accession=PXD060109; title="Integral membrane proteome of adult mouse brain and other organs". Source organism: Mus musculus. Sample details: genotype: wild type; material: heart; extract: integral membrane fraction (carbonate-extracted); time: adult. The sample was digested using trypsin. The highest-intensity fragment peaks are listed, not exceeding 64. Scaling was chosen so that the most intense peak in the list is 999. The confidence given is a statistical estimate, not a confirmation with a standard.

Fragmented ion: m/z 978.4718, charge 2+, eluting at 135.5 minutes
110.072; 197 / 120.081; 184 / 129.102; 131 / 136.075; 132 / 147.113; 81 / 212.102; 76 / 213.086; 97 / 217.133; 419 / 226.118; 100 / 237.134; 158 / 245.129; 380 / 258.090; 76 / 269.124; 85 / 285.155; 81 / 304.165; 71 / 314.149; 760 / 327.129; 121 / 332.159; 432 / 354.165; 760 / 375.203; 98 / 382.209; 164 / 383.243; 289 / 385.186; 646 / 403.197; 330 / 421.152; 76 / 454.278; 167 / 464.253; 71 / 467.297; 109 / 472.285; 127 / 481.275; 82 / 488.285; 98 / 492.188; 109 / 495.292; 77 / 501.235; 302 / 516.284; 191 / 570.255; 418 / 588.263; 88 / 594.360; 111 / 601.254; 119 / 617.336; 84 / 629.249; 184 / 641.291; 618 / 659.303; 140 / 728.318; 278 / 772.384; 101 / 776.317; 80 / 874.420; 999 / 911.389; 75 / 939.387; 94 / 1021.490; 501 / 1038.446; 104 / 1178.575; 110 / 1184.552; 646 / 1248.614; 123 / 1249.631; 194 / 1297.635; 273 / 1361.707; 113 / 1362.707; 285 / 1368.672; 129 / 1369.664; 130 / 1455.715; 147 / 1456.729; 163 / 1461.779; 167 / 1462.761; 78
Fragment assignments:
* 147.113 = y1 +K
* 383.243 = y3 +HV
* 454.278 = y4 +A
* 617.336 = y5 +Y
* 874.420 = y7 +PC(cam)
* 1021.490 = y8 +F
* 1184.552 = y9 +Y
* 1297.635 = y10 +I
* 1368.672 = y11 +A
* 1455.715 = y12 +S
* 354.165 = b3 +(fo)-DIP
* 501.235 = b4 +F
* 588.263 = b5 +S
* 659.303 = b6 +A
* 772.384 = b7 +I
* 129.102 = y1-H2O
* 570.255 = b5-H2O
* 641.291 = b6-H2O
* 217.133 = internal PF-CO
* 237.134 = internal HV
* 245.129 = internal PF
* 258.090 = internal PC(cam)
* 314.149 = internal PFS-H2O
* 332.159 = internal PFS
* 403.197 = internal PFSA
* 421.152 = internal PC(cam)Y
* 492.188 = internal PC(cam)YA
* 516.284 = internal PFSAI
* 629.249 = internal PC(cam)YAH
* 728.318 = internal PC(cam)YAHV
* 110.072 = immonium H
* 120.081 = immonium F
* 136.075 = immonium Y
* 1456.729 = y12 iso1
What it could be:
1. (fo)-DIPFSAIYFPC(cam)YAHVK	fairly confident
Modifications: formylation on the N-terminus and carbamidomethylation on C11
Molecular formula: C94H130N20O24S
Calculated mass: 1954.9288 Da
Share of listed intensity explained: 72%
Bonds covered: 11 of 15
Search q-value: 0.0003
Protein match: Electrogenic aspartate/glutamate antiporter SLC25A13, mitochondrial (Slc25a13, Q9QXX4)
Protein positions: 494-509
Taxon: Mus musculus
Neutral mass: 1954.929 Da
Order taken from the database: D1-P3, P10-C11, H14-V15